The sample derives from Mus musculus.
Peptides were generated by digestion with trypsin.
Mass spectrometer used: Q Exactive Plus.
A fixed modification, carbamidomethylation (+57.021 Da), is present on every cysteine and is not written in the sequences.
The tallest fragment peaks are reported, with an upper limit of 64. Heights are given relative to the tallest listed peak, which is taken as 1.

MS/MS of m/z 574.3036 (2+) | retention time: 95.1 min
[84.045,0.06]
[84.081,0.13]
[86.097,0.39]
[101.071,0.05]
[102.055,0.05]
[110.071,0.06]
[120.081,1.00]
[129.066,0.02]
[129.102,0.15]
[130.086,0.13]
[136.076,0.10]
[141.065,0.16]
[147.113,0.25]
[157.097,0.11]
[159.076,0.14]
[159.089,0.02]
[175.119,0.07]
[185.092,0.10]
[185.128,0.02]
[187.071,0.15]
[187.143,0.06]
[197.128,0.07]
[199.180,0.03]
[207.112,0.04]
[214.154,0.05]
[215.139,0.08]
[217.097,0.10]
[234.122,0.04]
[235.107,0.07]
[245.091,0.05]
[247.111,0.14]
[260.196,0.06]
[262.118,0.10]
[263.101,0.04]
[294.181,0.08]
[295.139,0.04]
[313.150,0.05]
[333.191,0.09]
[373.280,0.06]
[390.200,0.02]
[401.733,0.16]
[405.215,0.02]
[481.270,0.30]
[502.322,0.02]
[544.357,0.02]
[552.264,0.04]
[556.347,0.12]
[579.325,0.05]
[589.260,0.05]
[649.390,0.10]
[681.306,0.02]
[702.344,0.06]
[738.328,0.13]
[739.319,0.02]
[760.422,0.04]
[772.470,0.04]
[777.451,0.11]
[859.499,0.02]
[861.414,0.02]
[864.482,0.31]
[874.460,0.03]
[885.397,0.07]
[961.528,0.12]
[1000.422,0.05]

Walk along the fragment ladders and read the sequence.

A neutral mass of 1146.593 Da follows from the precursor at m/z 574.3036 with charge 2+.

Series: y; read from: C-terminus; start: water plus a proton (19.018):
y1 147.113: +128.095 = K
y2 260.196: +113.083 = L/I
y3 373.280: +113.084 = L/I
y4 502.322: +129.042 = E
y5 649.390: +147.068 = F
y6 777.451: +128.061 = Q
y7 864.482: +87.031 = S
y8 961.528: +97.046 = P
From the last y ion up to MH+: 186.07 = perhaps W, or A + D, or E + G (order unknown)

Result: <gap 186.07>PSQFELLK, incomplete where a mass is shown. Mass does not tell L from I, so L stands for either.

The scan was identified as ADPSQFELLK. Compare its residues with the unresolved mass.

AD accounts for the 186.07 gap (calc. 186.064).
Its calculated mass is 1146.592 Da, and the precursor gives 1146.593.

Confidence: firm
Fragment ions: 84.045 is imm. E-H2O; 84.081 is imm. K-NH3; 86.097 is imm. L/I; 101.071 is imm. Q; 102.055 is imm. E; 120.081 is imm. F; 129.102 is y1-H2O+; 130.086 is y1-NH3+; 147.113 is y1+; 157.097 is internal PS-CO; 159.076 is a2+; 185.092 is internal PS; 187.071 is b2+; 260.196 is y2+; 295.139 is internal PSQ-H2O; 313.150 is internal PSQ; 373.280 is y3+; 390.200 is internal FEL; 481.270 is y8++; 502.322 is y4+; 589.260 is internal PSQFE; 649.390 is y5+; 702.344 is internal PSQFEL; 760.422 is y6-NH3+; 777.451 is y6+; 864.482 is y7+; 961.528 is y8+